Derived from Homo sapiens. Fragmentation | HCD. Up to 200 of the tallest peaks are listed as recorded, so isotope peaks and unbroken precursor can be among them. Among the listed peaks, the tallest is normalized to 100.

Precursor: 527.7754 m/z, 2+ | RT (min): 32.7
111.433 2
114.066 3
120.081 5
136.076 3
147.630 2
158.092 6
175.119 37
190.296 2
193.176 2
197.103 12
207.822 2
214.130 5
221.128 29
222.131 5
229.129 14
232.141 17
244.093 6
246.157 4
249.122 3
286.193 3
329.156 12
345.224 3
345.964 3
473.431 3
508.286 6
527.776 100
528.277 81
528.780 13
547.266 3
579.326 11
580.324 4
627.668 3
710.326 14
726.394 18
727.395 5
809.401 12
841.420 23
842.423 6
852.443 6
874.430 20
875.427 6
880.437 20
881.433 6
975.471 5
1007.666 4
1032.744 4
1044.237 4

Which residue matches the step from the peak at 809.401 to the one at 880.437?
The residue matching the gap of 71.036 is alanine (A), residue mass 71.037.

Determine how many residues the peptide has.
Its length is 9 residues.

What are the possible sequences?
GRDFAYVAR, very strong, 99%

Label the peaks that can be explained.
527.776 (precursor²⁺), 528.277 (precursor²⁺ iso1), 175.119 (y1), 841.420 (y7), 880.437 (b8), 726.394 (y6), 710.326 (b6), 229.129 (y2-NH3), 528.780 (precursor²⁺ iso2), 197.103 (b2-NH3), 329.156 (b3), 809.401 (b7), 579.326 (y5), 158.092 (y1-NH3), 842.423 (y7 iso1), 881.433 (b8 iso1), 508.286 (y4), 727.395 (y6 iso1), 120.081 (imm F), 214.130 (b2), 246.157 (y2), 547.266 (b5), 345.224 (y3), 136.076 (imm Y)

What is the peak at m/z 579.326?
For m/z 579.326, the assignment is y5: the last 5 residues (AYVAR), charge 1+.

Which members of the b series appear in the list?
b2, b3, b5, b6, b7 and b8.

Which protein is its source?
Amyloid beta precursor protein binding family B member 2 (APBB2, Q92870), residues 508 to 516.